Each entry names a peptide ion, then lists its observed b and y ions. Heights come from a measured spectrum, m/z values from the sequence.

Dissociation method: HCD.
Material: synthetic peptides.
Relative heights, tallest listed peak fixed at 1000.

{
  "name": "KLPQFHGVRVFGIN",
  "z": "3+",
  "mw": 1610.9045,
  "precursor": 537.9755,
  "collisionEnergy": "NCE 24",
  "mass": [133.061, 242.186, 376.216, 683.891, 685.870, 740.433, 742.412, 861.494],
  "y": [409, 91, 45, 136, 1000, 818, 227, 91],
  "ann": ["y1+", "b2+", "b6++", "b12++", "y12++", "b13++", "y13++", "y8+"]
}

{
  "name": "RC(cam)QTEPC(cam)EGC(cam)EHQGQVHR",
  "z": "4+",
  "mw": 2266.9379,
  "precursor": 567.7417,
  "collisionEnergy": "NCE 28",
  "mass": [175.119, 223.102, 273.626, 312.178, 317.139, 445.198, 531.893, 546.245, 596.326, 604.273, 668.794, 675.288, 724.385, 748.810, 797.336, 861.444],
  "y": [60, 20, 40, 30, 50, 90, 760, 180, 60, 230, 190, 510, 40, 210, 1000, 50],
  "ann": ["y1+", "b3++", "b4++", "y2+", "b2+", "b3+", "y13+++", "b4+", "y5+", "y10++", "y11++", "b5+", "y6+", "y12++", "y13++", "y7+"]
}

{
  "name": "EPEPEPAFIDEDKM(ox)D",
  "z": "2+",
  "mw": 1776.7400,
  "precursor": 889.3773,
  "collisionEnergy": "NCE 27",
  "mass": [227.103, 281.080, 356.145, 409.175, 453.198, 524.202, 582.241, 598.761, 653.245, 711.808, 768.272, 776.330, 824.856, 881.356, 897.399, 1010.483, 1028.424, 1099.461, 1125.510, 1196.514, 1254.552, 1325.557, 1369.579, 1422.609, 1497.674, 1551.652],
  "y": [900, 200, 200, 160, 40, 160, 60, 380, 130, 690, 440, 50, 70, 300, 30, 50, 310, 60, 30, 1000, 20, 40, 20, 250, 10, 20],
  "ann": ["b2+", "y2+", "b3+", "y3+", "b4+", "y4+", "b5+", "y10++", "y5+", "y12++", "y6+", "y13++", "y14++", "y7+", "b8+", "b9+", "y8+", "y9+", "b10+", "y10+", "b11+", "y11+", "b12+", "y12+", "b13+", "y13+"]
}

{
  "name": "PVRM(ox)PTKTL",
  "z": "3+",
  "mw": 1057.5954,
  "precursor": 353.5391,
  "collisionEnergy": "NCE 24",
  "mass": [132.102, 177.118, 197.128, 233.150, 250.636, 280.176, 349.686, 361.245, 413.734, 431.744, 462.292, 464.258, 481.279, 500.265, 559.345, 698.365],
  "y": [299, 52, 72, 237, 237, 41, 62, 62, 423, 464, 41, 381, 1000, 62, 206, 155],
  "ann": ["y1+", "b3++", "b2+", "y2+", "b4++", "y5++", "b6++", "y3+", "b7++", "y7++", "y4+", "b8++", "y8++", "b4+", "y5+", "b6+"]
}